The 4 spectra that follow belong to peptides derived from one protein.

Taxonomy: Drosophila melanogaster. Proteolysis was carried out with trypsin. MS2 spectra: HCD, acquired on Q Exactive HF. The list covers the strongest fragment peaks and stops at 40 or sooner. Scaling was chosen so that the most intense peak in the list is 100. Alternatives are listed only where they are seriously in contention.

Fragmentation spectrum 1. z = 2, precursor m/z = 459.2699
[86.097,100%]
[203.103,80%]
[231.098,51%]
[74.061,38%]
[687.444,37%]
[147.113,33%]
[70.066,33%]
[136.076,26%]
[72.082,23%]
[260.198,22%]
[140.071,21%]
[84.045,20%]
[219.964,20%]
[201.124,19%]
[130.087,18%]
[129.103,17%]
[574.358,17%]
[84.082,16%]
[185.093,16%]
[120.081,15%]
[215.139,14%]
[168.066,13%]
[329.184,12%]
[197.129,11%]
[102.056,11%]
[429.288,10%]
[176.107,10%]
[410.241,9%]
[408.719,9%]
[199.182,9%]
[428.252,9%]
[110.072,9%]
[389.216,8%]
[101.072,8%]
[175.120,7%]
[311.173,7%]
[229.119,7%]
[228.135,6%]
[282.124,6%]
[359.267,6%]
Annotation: 147.11: y1, 260.20: y2, 359.27: y3, 574.36: y5, 687.44: y6, 231.10: b2, 129.10: y1-H2O, 130.09: y1-NH3, 74.06: a1, 203.10: a2, 201.12: internal TV, 228.14: internal IN, 311.17: internal INT-H2O, 329.18: internal INT, 428.25: internal INTV, 72.08: imm(V), 84.05: imm(E-H2O), 84.08: imm(K-NH3), 86.10: imm(L/I), 102.06: imm(E)
Rank 1: TEINTVLK
Assignment confidence: confident
Close rivals: none

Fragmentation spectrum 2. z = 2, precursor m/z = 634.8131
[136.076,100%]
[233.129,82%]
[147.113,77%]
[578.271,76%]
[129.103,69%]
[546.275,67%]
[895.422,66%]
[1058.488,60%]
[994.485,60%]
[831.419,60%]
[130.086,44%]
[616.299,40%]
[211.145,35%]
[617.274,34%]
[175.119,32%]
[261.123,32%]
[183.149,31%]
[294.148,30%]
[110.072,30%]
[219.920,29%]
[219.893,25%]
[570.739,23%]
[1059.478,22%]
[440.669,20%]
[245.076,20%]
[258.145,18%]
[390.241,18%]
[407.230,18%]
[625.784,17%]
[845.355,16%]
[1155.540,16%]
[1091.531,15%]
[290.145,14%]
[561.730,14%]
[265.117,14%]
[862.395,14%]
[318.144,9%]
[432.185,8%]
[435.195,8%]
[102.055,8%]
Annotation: 147.11: y1, 294.15: y2, 407.23: y3, 895.42: y8, 1058.49: y9, 1155.54: y10, 578.27: y10^2, 211.15: b2, 862.40: b8, 129.10: y1-H2O, 130.09: y1-NH3, 831.42: y8-CH4SO, 994.49: y9-CH4SO, 1091.53: y10-CH4SO, 546.28: y10-CH4SO^2, 183.15: a2, 233.13: internal PY-CO, 261.12: internal PY, 318.14: internal PYG, 432.19: internal PYGN, 102.06: imm(E), 136.08: imm(Y)
Rank 1: IPYGNTSELM[Oxidation]K
Assignment confidence: confident
Close rivals: none

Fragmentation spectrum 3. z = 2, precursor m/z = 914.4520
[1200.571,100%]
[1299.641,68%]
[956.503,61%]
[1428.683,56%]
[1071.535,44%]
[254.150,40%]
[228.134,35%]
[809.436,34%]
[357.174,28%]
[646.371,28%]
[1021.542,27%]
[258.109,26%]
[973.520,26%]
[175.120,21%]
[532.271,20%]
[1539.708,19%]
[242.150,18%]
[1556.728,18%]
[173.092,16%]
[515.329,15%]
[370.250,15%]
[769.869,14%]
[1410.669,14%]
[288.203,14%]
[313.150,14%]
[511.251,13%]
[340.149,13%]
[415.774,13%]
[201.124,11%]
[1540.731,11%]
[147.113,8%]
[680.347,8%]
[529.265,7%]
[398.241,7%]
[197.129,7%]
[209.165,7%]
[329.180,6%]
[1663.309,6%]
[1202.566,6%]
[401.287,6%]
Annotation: 175.12: y1, 288.20: y2, 401.29: y3, 515.33: y4, 646.37: y5, 809.44: y6, 956.50: y7, 1071.54: y8, 1200.57: y9, 1299.64: y10, 1428.68: y11, 173.09: b2, 529.27: b5, 1410.67: y11-H2O, 1539.71: y12-NH3, 769.87: y12-H2O^2, 254.15: b3-H2O, 511.25: b5-H2O, 201.12: internal TV, 228.13: internal VQ, 258.11: internal QE, 329.18: internal TVQ
Rank 1: ATVQEVEDFYMNIIR
Assignment confidence: confident
Close rivals: none

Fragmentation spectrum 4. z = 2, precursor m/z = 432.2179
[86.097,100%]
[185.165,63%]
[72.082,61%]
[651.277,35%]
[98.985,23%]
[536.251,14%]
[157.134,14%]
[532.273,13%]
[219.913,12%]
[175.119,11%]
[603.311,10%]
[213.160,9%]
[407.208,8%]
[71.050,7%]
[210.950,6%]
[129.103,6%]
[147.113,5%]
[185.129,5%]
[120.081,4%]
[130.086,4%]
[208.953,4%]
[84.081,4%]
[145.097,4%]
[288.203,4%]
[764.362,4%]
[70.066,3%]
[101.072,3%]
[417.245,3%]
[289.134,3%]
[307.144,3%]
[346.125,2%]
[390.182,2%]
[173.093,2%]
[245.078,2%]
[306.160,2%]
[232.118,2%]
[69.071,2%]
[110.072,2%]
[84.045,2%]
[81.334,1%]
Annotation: 175.12: y1, 306.16: y2, 407.21: y3, 536.25: y4, 651.28: y5, 764.36: y6, 213.16: b2, 289.13: y2-NH3, 390.18: y3-NH3, 185.17: a2, 245.08: internal DE, 346.13: internal DET, 72.08: imm(V), 84.05: imm(E-H2O), 86.10: imm(L/I)
Rank 1: VIDETMR
Assignment confidence: confident
Close rivals: none

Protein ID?
Probable cytochrome P450 6a20 (Cyp6a20, Q9V773).

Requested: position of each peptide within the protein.
IPYGNTSELMK (38-48), ATVQEVEDFYMNIIR (240-254), TEINTVLK (333-340), VIDETMR (360-366).

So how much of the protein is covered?
That is 41 of 501 residues, so 8%.